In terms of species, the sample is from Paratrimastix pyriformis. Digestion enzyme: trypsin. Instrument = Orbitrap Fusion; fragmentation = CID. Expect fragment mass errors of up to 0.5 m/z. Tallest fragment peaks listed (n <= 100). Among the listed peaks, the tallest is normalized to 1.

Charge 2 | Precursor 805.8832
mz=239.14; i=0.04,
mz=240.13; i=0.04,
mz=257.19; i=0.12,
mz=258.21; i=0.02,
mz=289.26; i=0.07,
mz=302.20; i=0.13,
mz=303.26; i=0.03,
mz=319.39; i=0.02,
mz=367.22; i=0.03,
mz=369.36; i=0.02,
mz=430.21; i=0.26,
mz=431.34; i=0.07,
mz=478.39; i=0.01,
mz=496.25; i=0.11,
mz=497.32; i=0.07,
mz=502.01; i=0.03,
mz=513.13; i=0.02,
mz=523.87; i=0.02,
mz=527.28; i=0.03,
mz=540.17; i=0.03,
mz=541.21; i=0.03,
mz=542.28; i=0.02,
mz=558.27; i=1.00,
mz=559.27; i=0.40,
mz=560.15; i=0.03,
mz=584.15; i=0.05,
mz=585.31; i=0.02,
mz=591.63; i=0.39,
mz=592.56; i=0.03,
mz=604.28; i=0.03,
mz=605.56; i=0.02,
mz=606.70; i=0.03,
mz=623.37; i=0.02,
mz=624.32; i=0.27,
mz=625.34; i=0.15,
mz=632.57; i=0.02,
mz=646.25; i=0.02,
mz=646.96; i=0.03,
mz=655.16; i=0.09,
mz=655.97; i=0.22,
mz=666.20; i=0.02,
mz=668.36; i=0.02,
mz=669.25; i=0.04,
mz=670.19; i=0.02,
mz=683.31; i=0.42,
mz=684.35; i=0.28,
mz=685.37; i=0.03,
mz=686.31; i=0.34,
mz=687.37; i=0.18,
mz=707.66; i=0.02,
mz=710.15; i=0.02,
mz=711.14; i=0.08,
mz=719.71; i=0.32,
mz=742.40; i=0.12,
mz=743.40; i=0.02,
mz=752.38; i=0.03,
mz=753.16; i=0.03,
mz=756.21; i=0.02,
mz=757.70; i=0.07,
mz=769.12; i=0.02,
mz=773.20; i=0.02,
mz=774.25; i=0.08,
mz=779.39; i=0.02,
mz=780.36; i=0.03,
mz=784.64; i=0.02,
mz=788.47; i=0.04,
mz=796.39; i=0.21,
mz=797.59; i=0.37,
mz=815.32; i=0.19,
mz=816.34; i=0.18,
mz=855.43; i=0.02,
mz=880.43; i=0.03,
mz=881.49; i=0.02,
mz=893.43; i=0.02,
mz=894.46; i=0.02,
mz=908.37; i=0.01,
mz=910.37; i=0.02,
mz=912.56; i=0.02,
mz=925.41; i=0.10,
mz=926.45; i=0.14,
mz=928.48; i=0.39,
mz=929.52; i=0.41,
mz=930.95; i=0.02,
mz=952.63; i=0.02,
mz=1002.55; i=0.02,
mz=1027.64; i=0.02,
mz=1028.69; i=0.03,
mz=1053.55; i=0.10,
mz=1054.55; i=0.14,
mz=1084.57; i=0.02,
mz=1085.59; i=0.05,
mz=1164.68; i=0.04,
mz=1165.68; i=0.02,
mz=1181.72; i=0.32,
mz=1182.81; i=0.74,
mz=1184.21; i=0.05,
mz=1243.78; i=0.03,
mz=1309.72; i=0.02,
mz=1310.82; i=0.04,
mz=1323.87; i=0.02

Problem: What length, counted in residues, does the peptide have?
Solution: Peptide length = 14 residues.

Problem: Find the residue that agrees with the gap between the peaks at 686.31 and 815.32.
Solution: Peak-to-peak difference 129.01; matches glutamate (E), residue mass 129.04.

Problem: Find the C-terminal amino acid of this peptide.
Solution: Arginine, written R.

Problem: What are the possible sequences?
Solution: {"[Acetyl]-MQQPGVIEQPGDNR": "high"}

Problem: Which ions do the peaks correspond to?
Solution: 289.26 -> y2, 558.27 -> y5, 686.31 -> y6, 815.32 -> y7, 928.48 -> y8, 1181.72 -> y11, 591.63 -> y11++, 719.71 -> y13++, 302.20 -> b2, 430.21 -> b3, 527.28 -> b4, 584.15 -> b5, 683.31 -> b6, 796.39 -> b7, 925.41 -> b8, 1053.55 -> b9, 540.17 -> y5-H2O, 669.25 -> y6-NH3, 431.34 -> b3 13C, 559.27 -> y5 13C, 687.37 -> y6 13C

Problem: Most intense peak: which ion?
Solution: Assignment for m/z 558.27: y5, i.e. the last 5 residues (PGDNR), charge 1+.

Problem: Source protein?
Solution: Uncharacterized protein (PAPYR_6925, A0ABQ8UGQ5), residues 1 to 14.